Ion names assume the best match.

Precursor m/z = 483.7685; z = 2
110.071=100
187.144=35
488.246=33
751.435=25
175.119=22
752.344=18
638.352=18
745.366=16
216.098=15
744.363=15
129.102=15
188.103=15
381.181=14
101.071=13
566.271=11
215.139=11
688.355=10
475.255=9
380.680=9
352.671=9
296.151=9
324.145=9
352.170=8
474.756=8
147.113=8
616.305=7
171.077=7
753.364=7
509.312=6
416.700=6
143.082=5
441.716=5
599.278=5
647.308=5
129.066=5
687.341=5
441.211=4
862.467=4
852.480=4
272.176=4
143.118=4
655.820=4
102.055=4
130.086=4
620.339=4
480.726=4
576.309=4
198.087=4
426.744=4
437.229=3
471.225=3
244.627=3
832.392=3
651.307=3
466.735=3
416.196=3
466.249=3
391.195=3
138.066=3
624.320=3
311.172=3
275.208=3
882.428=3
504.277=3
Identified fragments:
- 147.113: y1
- 275.208: y2
- 509.312: y4
- 638.352: y5
- 751.435: y6
- 852.480: y7
- 426.744: y7++
- 216.098: b2
- 129.102: y1-H2O
- 130.086: y1-NH3
- 620.339: y5-H2O
- 198.087: b2-H2O
- 311.172: b3-H2O
- 188.103: a2
- 474.756: parent-H2O++
- 475.255: parent-NH3++
- 102.055: Imm-E
Suggested sequence: NTLESFKK [99%]
Molecular formula: C43H71N11O14; Monoisotopic mass: 965.5182 Da; Matched intensity: 24%; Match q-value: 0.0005
Probable co-eluting peptide: HWIEHGAQPTDR/3 at m/z 482.90, with y1 175.119, b2 324.145, y3 391.195, b3 437.229, y4 488.246, b4 566.271, y5 616.305, y6 687.341, y7 744.363

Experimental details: A ground-truth metaproteomics dataset built to benchmark statistical methods for differential protein abundance. Six microbes were grown in biological quadruplicate under one or two conditions (temperature, light, medium, or closely related strains) and their peptides were mixed at defined ratios into three background matrices (mouse feces, sterile corn root, gnotobiotic mouse feces), giving 13 mixes of different complexity in quadruplicate; pure cultures were also measured. Protease used: trypsin. Instrument and fragmentation method: Orbitrap Exploris 480, HCD.